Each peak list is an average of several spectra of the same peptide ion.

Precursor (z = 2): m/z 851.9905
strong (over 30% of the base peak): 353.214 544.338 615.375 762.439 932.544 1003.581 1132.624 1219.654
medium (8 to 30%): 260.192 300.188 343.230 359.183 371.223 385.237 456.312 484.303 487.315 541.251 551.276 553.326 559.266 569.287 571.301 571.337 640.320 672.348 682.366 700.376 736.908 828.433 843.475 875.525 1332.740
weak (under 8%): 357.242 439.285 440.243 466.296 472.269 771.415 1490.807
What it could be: {"VLSALSEAGLFAGGGLIK": 0.99}
Modifications: none | Formula: C78H131N19O23 | Calculated mass: 1701.9665 Da | Bonds covered: 13 of 17
Assignments: 260.192 (y2); 487.315 (y5); 544.338 (y6); 615.375 (y7); 762.439 (y8); 875.525 (y9); 932.544 (y10); 1003.581 (y11); 1132.624 (y12); 1219.654 (y13); 1332.740 (y14); 1490.807 (y16); 300.188 (b3); 371.223 (b4); 484.303 (b5); 571.337 (b6); 700.376 (b7); 771.415 (b8); 828.433 (b9); 736.908 (y16-H2O^2); 353.214 (b4-H2O); 466.296 (b5-H2O); 553.326 (b6-H2O); 682.366 (b7-H2O); 343.230 (a4); 456.312 (a5); 843.475 (precursor-NH3^2); 359.183 (internal-SALS); 385.237 (internal-LSAL)

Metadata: The sample was taken from Zea mays. The experiment used CID for fragmentation.